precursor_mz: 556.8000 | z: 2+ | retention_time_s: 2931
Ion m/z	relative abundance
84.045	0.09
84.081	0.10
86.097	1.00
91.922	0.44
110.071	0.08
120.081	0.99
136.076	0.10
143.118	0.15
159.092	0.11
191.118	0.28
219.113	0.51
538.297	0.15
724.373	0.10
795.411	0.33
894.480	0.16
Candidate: FAVAWYSLR
Certainty: very strong
PTMs: none | Calculated monoisotopic mass: 1111.5815 Da | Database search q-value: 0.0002 | Source protein: Immunoglobulin superfamily member 3 (Igsf3, Q6ZQA6) | Observed mass: 1111.585 Da
Fragment matches:
imm. L/I: 86.097
imm. F: 120.081
b2: 219.113
y6: 795.411
a2: 191.118
y7: 894.480
y4: 538.297
imm. W: 159.092
imm. Y: 136.076
y5: 724.373

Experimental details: This one is from Mus musculus. EVs isolated from conditioned media of GAN-KP cells; proteins analysed by LC-MS/MS on a Q Exactive and searched against SwissProt Mus musculus. The sample: strain: GAN-KP gastric cancer cells; material: extracellular vesicles from conditioned medium. enzyme=trypsin. Which instrument? Q Exactive.